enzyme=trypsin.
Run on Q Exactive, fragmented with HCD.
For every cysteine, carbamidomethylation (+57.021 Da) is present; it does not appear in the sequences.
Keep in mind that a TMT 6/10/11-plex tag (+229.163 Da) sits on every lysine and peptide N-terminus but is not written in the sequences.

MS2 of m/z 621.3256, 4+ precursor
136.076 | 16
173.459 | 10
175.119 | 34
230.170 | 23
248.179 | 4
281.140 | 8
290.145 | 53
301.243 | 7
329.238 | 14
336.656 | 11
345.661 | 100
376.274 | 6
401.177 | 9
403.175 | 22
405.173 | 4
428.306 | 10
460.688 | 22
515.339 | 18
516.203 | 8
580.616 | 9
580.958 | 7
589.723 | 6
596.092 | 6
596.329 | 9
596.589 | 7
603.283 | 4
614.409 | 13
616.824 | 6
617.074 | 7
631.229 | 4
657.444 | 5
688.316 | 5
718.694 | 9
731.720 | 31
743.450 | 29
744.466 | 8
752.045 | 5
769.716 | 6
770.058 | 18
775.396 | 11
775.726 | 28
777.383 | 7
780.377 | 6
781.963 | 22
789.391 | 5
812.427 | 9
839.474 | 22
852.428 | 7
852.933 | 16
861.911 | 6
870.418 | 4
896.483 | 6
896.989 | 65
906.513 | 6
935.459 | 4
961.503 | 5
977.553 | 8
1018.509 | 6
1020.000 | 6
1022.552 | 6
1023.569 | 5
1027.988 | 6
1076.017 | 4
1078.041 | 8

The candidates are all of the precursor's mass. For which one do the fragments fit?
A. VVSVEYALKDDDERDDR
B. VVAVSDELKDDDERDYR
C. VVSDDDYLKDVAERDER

VVSVEYALKDDDERDDR, candidate A. Ion matches (b and y): 24 for A, 7 for B and 7 for C.

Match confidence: very high
Assigned peaks: 175.119 y1, 290.145 y2, 405.173 y3, 281.140 y4^2, 345.661 y5^2, 403.175 y6^2, 460.688 y7^2, 870.418 y12^2, 580.616 y12^3, 1027.988 y15^2, 718.694 y16^3, 329.238 b1, 428.306 b2, 515.339 b3, 614.409 b4, 743.450 b5, 906.513 b6, 977.553 b7, 781.963 b10^2, 839.474 b11^2, 896.989 b12^2, 961.503 b13^2, 731.720 b15^3, 770.058 b16^3, 336.656 y5-H2O^2, 688.316 y9-NH3^2, 780.377 y11-NH3^2, 861.911 y12-NH3^2, 301.243 a1, 616.824 precursor-H2O^4, 617.074 precursor-NH3^4, 401.177 int(DER), 516.203 int(DDER), 136.076 imm(Y), 230.170 intact tag